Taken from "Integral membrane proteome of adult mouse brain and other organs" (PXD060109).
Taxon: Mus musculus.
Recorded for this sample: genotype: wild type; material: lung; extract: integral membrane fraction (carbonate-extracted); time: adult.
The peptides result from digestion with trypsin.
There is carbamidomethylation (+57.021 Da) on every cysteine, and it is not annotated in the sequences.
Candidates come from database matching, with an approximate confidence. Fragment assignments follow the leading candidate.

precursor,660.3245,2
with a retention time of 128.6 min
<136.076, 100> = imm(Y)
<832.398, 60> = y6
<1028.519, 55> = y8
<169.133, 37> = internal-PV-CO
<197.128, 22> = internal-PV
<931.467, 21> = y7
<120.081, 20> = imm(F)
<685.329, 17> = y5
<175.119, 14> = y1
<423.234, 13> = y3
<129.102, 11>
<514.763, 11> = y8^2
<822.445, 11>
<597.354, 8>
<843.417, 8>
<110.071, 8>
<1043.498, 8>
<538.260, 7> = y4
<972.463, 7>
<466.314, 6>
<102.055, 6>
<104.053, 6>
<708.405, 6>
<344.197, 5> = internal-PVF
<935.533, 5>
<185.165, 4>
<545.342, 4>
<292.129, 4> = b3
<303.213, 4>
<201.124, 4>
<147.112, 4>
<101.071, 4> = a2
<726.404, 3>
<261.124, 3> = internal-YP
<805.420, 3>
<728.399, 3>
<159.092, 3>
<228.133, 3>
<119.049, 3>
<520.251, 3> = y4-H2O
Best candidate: GAYPVFFN(deam)FTR
Posterior probability: 99%
Mods: deamidation on N8; Chemical formula: C65H86N14O16; Calculated monoisotopic mass: 1318.6346 Da; Matched intensity: 76%; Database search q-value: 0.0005; Protein: Cytochrome P450 2F2 (Cyp2f2, P33267); Organism: Mus musculus; Order not shown by the fragments: G1-Y3, F9-T10